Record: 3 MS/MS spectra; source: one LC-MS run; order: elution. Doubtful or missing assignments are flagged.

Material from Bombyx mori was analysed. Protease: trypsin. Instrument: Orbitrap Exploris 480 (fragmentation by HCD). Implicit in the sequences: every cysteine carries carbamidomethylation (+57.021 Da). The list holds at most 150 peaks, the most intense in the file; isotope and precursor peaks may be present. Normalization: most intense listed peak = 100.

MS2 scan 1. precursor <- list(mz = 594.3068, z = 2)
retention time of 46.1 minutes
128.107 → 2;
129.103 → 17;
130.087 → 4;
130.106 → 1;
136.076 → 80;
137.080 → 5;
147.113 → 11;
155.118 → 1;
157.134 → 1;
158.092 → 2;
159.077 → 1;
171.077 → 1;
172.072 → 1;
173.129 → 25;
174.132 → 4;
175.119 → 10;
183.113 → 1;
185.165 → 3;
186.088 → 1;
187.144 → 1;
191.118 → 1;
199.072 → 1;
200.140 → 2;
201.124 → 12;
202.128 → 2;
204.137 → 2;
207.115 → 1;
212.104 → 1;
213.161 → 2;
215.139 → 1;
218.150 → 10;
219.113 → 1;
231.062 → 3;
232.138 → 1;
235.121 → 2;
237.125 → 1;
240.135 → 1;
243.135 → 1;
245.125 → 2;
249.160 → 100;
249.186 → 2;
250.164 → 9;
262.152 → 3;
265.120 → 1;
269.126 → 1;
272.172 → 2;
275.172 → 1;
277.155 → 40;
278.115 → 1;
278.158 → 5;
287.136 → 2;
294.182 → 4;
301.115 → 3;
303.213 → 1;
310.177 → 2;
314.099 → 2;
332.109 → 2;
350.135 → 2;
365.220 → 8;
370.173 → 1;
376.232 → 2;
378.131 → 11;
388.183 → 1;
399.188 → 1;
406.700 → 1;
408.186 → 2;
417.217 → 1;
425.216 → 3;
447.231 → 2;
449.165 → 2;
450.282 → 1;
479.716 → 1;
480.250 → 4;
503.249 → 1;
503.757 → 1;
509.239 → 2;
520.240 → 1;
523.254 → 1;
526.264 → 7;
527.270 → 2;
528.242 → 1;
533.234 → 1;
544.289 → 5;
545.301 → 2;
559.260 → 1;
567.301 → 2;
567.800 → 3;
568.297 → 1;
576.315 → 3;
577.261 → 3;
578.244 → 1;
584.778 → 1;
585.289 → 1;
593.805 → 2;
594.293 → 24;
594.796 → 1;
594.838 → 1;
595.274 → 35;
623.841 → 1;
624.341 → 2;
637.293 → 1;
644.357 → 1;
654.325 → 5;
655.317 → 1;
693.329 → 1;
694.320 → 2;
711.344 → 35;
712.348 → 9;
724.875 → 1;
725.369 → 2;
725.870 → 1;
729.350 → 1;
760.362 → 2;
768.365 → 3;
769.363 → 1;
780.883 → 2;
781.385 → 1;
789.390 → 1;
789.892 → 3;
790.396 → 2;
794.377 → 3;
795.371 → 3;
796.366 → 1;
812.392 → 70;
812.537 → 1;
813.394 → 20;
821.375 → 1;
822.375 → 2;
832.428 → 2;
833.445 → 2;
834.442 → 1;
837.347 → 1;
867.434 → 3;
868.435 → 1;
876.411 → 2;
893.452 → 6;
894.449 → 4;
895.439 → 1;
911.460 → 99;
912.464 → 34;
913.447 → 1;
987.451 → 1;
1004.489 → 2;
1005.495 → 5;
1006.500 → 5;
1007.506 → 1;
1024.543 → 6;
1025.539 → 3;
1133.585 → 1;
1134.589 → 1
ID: YIVTGQTYSR (confidence 99%)
Modified residues: none
Theoretical neutral mass: 1186.5982 Da
Error: +0.7 ppm
Matched intensity: 70%
Matched peaks:
* 175.119 = y1 +R
* 262.152 = y2 +S
* 425.216 = y3 +Y
* 526.264 = y4 +T
* 654.325 = y5 +Q
* 711.344 = y6 +G
* 812.392 = y7 +T
* 406.700 = y7 2+
* 911.460 = y8 +V
* 1024.543 = y9 +I
* 277.155 = b2 +YI
* 158.092 = y1-NH3
* 245.125 = y2-NH3
* 408.186 = y3-NH3
* 509.239 = y4-NH3
* 637.293 = y5-NH3
* 693.329 = y6-H2O
* 694.320 = y6-NH3
* 794.377 = y7-H2O
* 795.371 = y7-NH3
* 893.452 = y8-H2O
* 447.231 = y8-H2O 2+
* 249.160 = a2
* 159.077 = internal-TG
* 173.129 = internal-VT-CO
* 183.113 = internal-VT-H2O
* 185.165 = internal-IV-CO
* 186.088 = internal-GQ
* 201.124 = internal-VT
* 213.161 = internal-IV
* 237.125 = internal-TY-CO
* 265.120 = internal-TY
* 269.126 = internal-TGQ-H2O
* 287.136 = internal-TGQ
* 388.183 = internal-TGQT
* 136.076 = imm(Y)
* 137.080 = imm(Y) M+1
* 174.132 = internal-VT-CO M+1
* 202.128 = internal-VT M+1
* 250.164 = a2 M+1
* 278.158 = b2 M+1
* 527.270 = y4 M+1
* 712.348 = y6 M+1
* 813.394 = y7 M+1
* 894.449 = y8-H2O M+1
* 912.464 = y8 M+1
* 1025.539 = y9 M+1

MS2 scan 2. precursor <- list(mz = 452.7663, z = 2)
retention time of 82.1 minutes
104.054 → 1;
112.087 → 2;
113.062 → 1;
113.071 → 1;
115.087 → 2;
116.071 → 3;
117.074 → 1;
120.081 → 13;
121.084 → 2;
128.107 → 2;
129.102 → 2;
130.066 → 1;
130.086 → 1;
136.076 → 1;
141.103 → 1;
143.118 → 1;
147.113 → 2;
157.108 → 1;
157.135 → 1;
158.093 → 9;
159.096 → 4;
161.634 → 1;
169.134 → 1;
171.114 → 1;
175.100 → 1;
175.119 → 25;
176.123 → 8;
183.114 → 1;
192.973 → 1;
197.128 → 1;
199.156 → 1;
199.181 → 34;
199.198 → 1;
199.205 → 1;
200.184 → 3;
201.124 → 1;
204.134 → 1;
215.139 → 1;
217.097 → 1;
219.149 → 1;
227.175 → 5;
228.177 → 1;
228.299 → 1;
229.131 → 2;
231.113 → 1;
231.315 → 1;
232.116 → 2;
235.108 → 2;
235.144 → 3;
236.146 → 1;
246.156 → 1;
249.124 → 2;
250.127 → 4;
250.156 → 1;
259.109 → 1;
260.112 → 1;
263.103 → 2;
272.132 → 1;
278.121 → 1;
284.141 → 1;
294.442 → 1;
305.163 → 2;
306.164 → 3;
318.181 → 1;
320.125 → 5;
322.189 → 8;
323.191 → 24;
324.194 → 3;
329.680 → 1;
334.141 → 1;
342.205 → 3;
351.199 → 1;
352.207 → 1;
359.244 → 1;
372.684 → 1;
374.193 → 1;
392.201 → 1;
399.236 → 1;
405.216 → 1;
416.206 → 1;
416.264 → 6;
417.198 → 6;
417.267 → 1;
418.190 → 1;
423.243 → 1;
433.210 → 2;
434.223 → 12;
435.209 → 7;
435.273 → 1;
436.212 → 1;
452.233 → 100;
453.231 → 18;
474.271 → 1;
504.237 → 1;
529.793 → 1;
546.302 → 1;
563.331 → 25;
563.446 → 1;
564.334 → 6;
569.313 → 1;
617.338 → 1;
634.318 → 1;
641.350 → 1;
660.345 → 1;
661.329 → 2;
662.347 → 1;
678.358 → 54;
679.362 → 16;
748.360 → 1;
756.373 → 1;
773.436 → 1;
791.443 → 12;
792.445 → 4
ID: ILDFGLAR (confidence 65%) / IIDFGLAR (confidence 30%)
Matched peaks (best match):
* 175.119 = y1 +R
* 246.156 = y2 +A
* 359.244 = y3 +L
* 416.264 = y4 +G
* 563.331 = y5 +F
* 678.358 = y6 +D
* 791.443 = y7 +L
* 227.175 = b2 +IL
* 342.205 = b3 +D
* 546.302 = b5 +FG
* 157.108 = y1-H2O
* 158.093 = y1-NH3
* 229.131 = y2-NH3
* 399.236 = y4-NH3
* 660.345 = y6-H2O
* 661.329 = y6-NH3
* 773.436 = y7-H2O
* 199.181 = a2
* 143.118 = internal-GL-CO
* 171.114 = internal-GL
* 235.108 = internal-DF-CO
* 263.103 = internal-DF
* 318.181 = internal-FGL
* 320.125 = internal-DFG
* 433.210 = internal-LDFG
* 112.087 = imm(R-NH3)
* 120.081 = imm(F)
* 121.084 = imm(F) M+1
* 176.123 = y1 M+1
* 200.184 = a2 M+1
* 228.177 = b2 M+1
* 417.267 = y4 M+1
* 564.334 = y5 M+1
* 679.362 = y6 M+1
* 792.445 = y7 M+1

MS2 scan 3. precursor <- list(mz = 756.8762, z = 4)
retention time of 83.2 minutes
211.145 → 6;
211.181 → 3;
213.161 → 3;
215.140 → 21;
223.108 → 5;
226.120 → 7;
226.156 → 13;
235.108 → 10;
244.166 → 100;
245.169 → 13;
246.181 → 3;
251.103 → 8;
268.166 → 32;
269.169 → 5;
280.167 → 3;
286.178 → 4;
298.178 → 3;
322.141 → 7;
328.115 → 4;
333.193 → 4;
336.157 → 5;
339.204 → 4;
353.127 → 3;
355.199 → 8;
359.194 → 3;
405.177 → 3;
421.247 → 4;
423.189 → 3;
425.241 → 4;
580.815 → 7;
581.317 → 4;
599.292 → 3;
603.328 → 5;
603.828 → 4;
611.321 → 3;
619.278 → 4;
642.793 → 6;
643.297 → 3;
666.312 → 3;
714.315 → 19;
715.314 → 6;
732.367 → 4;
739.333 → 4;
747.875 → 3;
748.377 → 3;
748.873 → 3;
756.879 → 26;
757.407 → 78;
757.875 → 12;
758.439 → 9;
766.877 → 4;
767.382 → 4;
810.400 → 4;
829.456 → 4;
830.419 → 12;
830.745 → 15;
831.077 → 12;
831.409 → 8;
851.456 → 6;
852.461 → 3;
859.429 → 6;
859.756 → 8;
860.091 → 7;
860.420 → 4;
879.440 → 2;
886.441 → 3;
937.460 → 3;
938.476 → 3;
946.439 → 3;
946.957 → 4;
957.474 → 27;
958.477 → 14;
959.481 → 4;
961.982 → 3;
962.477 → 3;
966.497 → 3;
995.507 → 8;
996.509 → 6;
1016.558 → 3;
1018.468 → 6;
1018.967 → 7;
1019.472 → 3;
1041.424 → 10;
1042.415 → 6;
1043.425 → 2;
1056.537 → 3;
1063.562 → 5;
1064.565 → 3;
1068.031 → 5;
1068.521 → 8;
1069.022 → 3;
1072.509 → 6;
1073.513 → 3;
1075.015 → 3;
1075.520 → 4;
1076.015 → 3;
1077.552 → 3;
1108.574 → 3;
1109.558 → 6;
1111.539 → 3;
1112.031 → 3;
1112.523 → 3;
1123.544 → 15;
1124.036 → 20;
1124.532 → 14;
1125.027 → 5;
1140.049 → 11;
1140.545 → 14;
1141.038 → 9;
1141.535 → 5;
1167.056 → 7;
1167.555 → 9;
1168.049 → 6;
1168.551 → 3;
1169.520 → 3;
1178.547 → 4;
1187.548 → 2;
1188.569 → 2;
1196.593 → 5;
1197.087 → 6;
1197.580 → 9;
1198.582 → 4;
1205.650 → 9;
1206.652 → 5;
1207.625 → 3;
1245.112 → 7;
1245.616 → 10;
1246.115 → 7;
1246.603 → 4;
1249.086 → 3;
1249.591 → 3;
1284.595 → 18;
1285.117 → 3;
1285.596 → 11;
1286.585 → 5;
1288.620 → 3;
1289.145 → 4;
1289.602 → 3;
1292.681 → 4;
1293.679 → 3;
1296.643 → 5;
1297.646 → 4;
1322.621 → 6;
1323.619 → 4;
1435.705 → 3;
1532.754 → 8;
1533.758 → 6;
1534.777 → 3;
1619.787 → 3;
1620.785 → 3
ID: ITAYSPLGSPDRPWAKPDDPQLMEDPK (confidence 99%)
Modified residues: none
Theoretical neutral mass: 3023.4699 Da
Error: +1.9 ppm
Matched intensity: 52%
Matched peaks:
* 244.166 = y2 +PK
* 359.194 = y3 +D
* 619.278 = y5 +ME
* 732.367 = y6 +L
* 957.474 = y8 +PQ
* 1072.509 = y9 +D
* 1187.548 = y10 +D
* 1284.595 = y11 +P
* 642.793 = y11 2+
* 961.982 = y16 2+
* 1068.031 = y18 2+ +PD
* 1111.539 = y19 2+ +S
* 1140.049 = y20 2+ +G
* 1196.593 = y21 2+ +L
* 1245.112 = y22 2+ +P
* 830.419 = y22 3+
* 1288.620 = y23 2+ +S
* 859.429 = y23 3+
* 937.460 = y25 3+ +AY
* 215.140 = b2 +IT
* 286.178 = b3 +A
* 226.156 = y2-H2O
* 1169.520 = y10-H2O
* 268.166 = b3-H2O
* 756.879 = precursor 4+
* 211.145 = internal-PL
* 223.108 = internal-YS-CO
* 226.120 = internal-PQ
* 235.108 = internal-AY
* 251.103 = internal-YS
* 280.167 = internal-SPL-H2O
* 298.178 = internal-SPL
* 322.141 = internal-AYS
* 328.115 = internal-PDD
* 336.157 = internal-TAY
* 339.204 = internal-PQL
* 355.199 = internal-SPLG
* 423.189 = internal-TAYS
* 599.292 = internal-PQLME
* 666.312 = internal-PDDPQL
* 714.315 = internal-PQLMED
* 245.169 = y2 M+1
* 269.169 = b3-H2O M+1
* 643.297 = y11 2+ M+1
* 715.314 = internal-PQLMED M+1
* 859.756 = y23 3+ M+1
* 860.091 = y23 3+ M+2
* 860.420 = y23 3+ M+3
* 958.477 = y8 M+1
* 959.481 = y8 M+2
* 962.477 = y16 2+ M+1
* 1073.513 = y9 M+1
* 1140.545 = y20 2+ M+1
* 1141.038 = y20 2+ M+2
* 1141.535 = y20 2+ M+3
* 1197.087 = y21 2+ M+1
* 1197.580 = y21 2+ M+2
* 1245.616 = y22 2+ M+1
* 1246.115 = y22 2+ M+2
* 1285.596 = y11 M+1